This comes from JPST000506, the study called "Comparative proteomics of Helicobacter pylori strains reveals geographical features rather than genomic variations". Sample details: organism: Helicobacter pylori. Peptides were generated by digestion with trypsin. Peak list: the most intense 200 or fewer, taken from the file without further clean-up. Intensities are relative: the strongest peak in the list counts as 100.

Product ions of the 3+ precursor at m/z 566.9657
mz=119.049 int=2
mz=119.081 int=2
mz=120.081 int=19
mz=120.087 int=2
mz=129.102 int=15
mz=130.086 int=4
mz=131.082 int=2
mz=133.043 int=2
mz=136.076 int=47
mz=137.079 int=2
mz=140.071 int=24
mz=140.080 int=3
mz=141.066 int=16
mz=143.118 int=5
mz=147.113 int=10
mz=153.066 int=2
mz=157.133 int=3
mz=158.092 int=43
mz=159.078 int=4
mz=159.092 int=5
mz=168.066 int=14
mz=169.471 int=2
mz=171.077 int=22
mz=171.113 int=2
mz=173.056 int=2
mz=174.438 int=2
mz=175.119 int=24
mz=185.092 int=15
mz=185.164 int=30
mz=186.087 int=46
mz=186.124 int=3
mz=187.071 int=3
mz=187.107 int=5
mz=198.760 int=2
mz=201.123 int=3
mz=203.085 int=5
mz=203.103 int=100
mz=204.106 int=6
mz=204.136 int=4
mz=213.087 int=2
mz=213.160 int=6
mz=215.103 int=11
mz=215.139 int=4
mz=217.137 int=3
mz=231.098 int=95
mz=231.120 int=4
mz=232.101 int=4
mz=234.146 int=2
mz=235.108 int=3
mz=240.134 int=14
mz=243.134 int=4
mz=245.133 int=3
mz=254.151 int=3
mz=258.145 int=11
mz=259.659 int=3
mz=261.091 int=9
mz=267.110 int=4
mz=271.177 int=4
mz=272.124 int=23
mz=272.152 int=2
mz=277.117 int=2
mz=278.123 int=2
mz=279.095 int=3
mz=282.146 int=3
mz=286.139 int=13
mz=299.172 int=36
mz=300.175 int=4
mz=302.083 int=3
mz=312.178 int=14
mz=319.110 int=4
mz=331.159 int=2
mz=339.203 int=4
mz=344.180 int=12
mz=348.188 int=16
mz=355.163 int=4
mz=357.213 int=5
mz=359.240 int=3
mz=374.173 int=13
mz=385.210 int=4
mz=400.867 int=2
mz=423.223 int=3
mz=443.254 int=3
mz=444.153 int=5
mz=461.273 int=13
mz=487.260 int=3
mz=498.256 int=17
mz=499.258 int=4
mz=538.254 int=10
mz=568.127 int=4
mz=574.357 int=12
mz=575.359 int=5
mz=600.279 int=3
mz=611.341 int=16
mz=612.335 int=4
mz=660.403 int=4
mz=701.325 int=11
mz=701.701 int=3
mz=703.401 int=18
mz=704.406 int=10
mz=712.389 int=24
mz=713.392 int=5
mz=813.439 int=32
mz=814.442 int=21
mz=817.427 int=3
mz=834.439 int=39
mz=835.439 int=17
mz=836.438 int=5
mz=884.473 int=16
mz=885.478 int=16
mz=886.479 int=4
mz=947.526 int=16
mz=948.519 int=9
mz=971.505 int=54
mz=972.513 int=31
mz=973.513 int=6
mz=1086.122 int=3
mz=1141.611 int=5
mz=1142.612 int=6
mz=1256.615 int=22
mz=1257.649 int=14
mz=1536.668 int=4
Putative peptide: TEIVDGLSATTLWHR
Match confidence: 99%
Modifications: none | Elemental formula: C75H119N21O24 | Calculated monoisotopic mass: 1697.8737 Da | Precursor mass error: +0.9 ppm | Explained intensity: 55% | Backbone bonds with an ion: 12 of 14 | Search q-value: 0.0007
Identified fragments:
175.12 y1
312.18 y2
498.26 y3
611.34 y4
712.39 y5
813.44 y6
884.47 y7
971.51 y8
1141.61 y10
231.10 b2
344.18 b3
443.25 b4
158.09 y1-NH3
348.19 y5-NH3++
213.09 b2-H2O
203.10 a2
131.08 int(SA-CO)
141.07 int(SA-H2O)
143.12 int(GL-CO)
159.08 int(SA)
171.11 int(GL)
173.06 int(DG)
185.16 int(IV-CO)
187.11 int(VD-CO)
201.12 int(LS)
213.16 int(IV)
215.10 int(VD)
215.14 int(TL)
240.13 int(GLS-H2O)
243.13 int(EI)
258.15 int(GLS)
272.12 int(VDG)
286.14 int(DGL)
300.18 int(LW)
385.21 int(IVDG)
159.09 immonium W
204.11 a2 iso1
232.10 b2 iso1
499.26 y3 iso1
612.34 y4 iso1
713.39 y5 iso1
814.44 y6 iso1
885.48 y7 iso1
886.48 y7 iso2
972.51 y8 iso1
973.51 y8 iso2
1142.61 y10 iso1